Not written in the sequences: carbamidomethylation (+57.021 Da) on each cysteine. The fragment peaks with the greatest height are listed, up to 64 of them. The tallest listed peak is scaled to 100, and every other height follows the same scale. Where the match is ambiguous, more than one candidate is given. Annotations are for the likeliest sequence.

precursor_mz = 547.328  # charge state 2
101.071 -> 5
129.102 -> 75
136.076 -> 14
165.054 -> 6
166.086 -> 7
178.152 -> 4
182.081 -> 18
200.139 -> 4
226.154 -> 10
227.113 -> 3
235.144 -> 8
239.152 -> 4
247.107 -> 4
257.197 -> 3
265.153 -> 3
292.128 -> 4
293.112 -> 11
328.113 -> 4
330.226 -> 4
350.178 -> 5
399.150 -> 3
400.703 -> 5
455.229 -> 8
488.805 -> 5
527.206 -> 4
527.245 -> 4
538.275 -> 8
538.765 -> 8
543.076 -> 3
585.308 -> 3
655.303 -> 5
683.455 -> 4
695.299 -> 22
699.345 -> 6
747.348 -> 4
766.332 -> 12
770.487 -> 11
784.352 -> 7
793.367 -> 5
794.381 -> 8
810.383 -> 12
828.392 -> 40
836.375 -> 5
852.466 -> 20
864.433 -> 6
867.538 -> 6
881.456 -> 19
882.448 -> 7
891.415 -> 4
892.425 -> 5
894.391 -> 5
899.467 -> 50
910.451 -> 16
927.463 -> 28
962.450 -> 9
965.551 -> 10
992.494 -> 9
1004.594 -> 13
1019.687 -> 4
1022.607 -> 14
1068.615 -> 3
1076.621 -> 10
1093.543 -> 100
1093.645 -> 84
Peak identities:
1093.645: precursor
852.466: y_7
1004.594: b_8
226.154: b_4-18^2+
965.551: y_8
867.538: b_7
101.071: imm Q
227.113: y_2
Call: KLVQRLEHA (medium, 75%); or none of these (very low, 25%)

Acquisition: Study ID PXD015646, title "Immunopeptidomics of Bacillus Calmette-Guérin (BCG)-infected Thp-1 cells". Sample conditions: organism: Homo sapiens infected with Mycobacterium bovis BCG; strain: THP-1; material: macrophage-like cells (PMA-differentiated); treatment: infection with BCG-GFP; extract: HLA class I-bound peptides (W6/32 immunoprecipitation); fraction: pooled odd HPLC fractions. Note that the peptides were measured with no protease digestion. The instrument used was Orbitrap Fusion Lumos.